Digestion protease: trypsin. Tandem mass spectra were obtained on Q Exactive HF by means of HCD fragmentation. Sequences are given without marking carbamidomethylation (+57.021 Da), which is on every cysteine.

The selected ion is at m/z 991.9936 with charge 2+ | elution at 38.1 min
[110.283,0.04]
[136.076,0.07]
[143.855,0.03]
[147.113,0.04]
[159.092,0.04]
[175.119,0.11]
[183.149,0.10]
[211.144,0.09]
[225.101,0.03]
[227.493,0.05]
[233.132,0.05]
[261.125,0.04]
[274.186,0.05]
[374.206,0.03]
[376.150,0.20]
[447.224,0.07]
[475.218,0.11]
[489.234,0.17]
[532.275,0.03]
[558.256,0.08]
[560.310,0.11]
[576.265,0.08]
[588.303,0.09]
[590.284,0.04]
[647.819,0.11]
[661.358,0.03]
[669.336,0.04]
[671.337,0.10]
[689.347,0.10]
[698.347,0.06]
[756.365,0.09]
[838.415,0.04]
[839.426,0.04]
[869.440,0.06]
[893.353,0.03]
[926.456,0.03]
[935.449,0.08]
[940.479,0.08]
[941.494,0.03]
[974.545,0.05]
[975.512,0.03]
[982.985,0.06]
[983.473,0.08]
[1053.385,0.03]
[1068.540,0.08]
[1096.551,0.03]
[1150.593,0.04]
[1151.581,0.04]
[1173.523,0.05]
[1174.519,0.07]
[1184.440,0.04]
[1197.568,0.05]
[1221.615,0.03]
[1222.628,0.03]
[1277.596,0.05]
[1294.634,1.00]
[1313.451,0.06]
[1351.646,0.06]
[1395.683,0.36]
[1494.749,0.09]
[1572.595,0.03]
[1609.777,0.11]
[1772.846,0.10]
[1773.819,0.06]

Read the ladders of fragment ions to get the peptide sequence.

In neutral form, the 2+ precursor at m/z 991.9936 has a mass of 1981.973 Da.

The y-ion series, read from the C-terminus, with a start of 19.018 (water plus a proton):
y1 175.119: +156.101 = R
y2 274.186: +99.067 = V
y4 532.275: +258.089 = possibly E + E
y5 669.336: +137.061 = H
y6 756.365: +87.029 = S
y7 869.440: +113.075 = L/I
y8 940.479: +71.039 = A
y9 1068.540: +128.061 = Q
y11 1294.634: +226.094 = possibly E + P (order not shown)
y12 1395.683: +101.049 = T
y13 1494.749: +99.066 = V
y14 1609.777: +115.028 = D
y15 1772.846: +163.069 = Y
Intact peptide (MH+) less the final y ion: 210.13 = possibly L/I + P (order not shown)

b series, N-terminal residue first, counted from a proton (1.007):
b2 211.144: +210.137 = possibly L/I + P (order not shown)
b3 374.206: +163.062 = Y
b4 489.234: +115.028 = D
b5 588.303: +99.069 = V
b6 689.347: +101.044 = T

Putting the steps together: [210.137 Da]YDVT[226.094 Da]QALSH[258.089 Da]VR. This is not a full sequence. I and L are not distinguished.

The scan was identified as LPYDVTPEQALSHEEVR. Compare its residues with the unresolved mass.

210.137 Da is LP, whose residues add up to 210.137.
226.094 Da is PE, whose residues add up to 226.095.
258.089 Da is EE, whose residues add up to 258.085.
The peptide's calculated mass is 1981.975 Da.

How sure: confident, 99%
Explained peaks: 1294.634 (y11); 1395.683 (y12); 376.150 (internal-PYD); 489.234 (b4); 1609.777 (y14); 475.218 (internal-PYDV); 560.310 (a5); 647.819 (y11 2+); 175.119 (y1); 183.149 (a2); 671.337 (b6-H2O); 1772.846 (y15); 689.347 (b6); 588.303 (b5); 211.144 (b2); 756.365 (y6); 1494.749 (y13); 940.479 (y8); 935.449 (y16 2+); 983.473 (parent-NH3 2+); 576.265 (internal-PYDVT); 1068.540 (y9); 136.076 (Y immonium); 869.440 (y7); 698.347 (y12 2+); 982.985 (parent-H2O 2+); 274.186 (y2); 1277.596 (y11-NH3); 669.336 (y5); 590.284 (y10-H2O 2+); 926.456 (y16-H2O 2+); 661.358 (a6); 374.206 (b3); 532.275 (y4)